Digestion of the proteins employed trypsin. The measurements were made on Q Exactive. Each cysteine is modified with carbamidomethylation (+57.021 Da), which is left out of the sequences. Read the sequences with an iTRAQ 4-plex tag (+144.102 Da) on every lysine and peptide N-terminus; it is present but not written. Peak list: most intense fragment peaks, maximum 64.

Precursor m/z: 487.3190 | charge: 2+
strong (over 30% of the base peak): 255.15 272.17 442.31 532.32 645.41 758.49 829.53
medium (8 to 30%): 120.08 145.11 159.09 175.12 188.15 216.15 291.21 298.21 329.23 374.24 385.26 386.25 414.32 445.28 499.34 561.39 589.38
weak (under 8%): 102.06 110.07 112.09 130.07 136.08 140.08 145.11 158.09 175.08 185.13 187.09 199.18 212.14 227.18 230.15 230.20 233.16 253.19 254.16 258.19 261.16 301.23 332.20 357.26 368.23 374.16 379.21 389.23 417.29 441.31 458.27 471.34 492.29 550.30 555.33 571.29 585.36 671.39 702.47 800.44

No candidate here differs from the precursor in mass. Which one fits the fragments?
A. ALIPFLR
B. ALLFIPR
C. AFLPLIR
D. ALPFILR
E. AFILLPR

Option B, ALLFIPR.

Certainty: 0.98
Fragment assignments: y1 +R at 175.12 | y2 +P at 272.17 | y3 +I at 385.26 | y4 +F at 532.32 | y5 +L at 645.41 | y6 +L at 758.49 | b1 +A at 216.15 | b2 +L at 329.23 | b3 +L at 442.31 | b4 +F at 589.38 | b5 +I at 702.47 | y1-NH3 at 158.09 | y2-H2O at 254.16 | y2-NH3 at 255.15 | y3-NH3 at 368.23 | a1 at 188.15 | a2 at 301.23 | a3 at 414.32 | a4 at 561.39 | internal LL-CO at 199.18 | internal LL at 227.18 | internal LF-CO at 233.16 | internal LF at 261.16 | internal LLF at 374.24 | imm. R-NH3 at 112.09 | imm. F at 120.08 | whole tag at 145.11